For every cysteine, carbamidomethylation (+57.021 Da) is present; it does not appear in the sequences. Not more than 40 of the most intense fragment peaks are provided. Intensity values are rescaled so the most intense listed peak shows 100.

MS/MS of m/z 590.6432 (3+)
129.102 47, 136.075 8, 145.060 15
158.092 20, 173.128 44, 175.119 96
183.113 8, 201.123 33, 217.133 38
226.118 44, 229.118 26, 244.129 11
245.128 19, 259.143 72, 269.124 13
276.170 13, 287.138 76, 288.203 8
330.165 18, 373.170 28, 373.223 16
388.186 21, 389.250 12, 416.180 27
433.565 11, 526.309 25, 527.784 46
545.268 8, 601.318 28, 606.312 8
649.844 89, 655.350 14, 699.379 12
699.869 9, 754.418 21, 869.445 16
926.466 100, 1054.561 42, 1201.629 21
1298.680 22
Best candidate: [Carbamyl]-TVEVPFKGDVEHTIR
Posterior probability: 0.99
Modifications: carbamylation on the N-terminus
Calculated monoisotopic mass: 1768.9108 Da
Share of listed intensity explained: 70%
Cleavages seen: 14 of 14
Protein: GMP reductase 2 (GMPR2, Q9P2T1)
Protein's organism: Homo sapiens
Order not shown by the fragments: none
Peak labels:
b1 145.06
y1-NH3 158.09
y1 175.12
int. VE-CO 201.12
int. PF-CO 217.13
b2-H2O 226.12
int. VE 229.12
b2 244.13
int. PF 245.13
int. FK 276.17
y2 288.20
b3 373.17
int. PFK 373.22
y3 389.25
y4 526.31
y9 2+ 527.78
int. PFKGD 545.27
y10 2+ 601.32
y11 2+ 649.84
y5 655.35
y12 2+ 699.38
y6 754.42
y7 869.45
y8 926.47
y9 1054.56
y10 1201.63
y11 1298.68

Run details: The origin of the sample is Homo sapiens. Sample details: clinical group: histologically normal; time: fetal; material: testis; extract: basic reversed-phase peptide fractionation; method: basic reversed-phase fractionation, LTQ Orbitrap Elite; fraction: 14. Protease: trypsin. Fragmentation method: HCD.